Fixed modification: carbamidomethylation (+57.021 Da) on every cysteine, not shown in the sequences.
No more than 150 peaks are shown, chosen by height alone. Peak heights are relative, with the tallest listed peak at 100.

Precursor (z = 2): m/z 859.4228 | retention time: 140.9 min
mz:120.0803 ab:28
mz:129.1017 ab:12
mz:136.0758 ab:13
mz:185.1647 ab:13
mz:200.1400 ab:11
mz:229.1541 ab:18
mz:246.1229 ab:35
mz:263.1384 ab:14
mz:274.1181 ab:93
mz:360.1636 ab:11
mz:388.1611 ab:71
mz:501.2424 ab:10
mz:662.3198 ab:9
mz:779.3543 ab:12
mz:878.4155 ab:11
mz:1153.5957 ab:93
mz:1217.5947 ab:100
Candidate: SWNIPELVNM(ox)GQWK, probability 0.75; SWNIPELVNMGQW(ox)K, probability 0.10
Localization is not certain.
Fragment matches, taking the likeliest candidate: 129.1017 (y1-18), 246.1229 (a2), 274.1181 (b2), 360.1636 (a3), 388.1611 (b3), 501.2424 (b4), 779.3543 (y6), 878.4155 (y7), 1153.5957 (y10-64), 1217.5947 (y10)

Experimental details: Proteolysis was carried out with trypsin. The experiment used Q Exactive Plus as its mass spectrometer.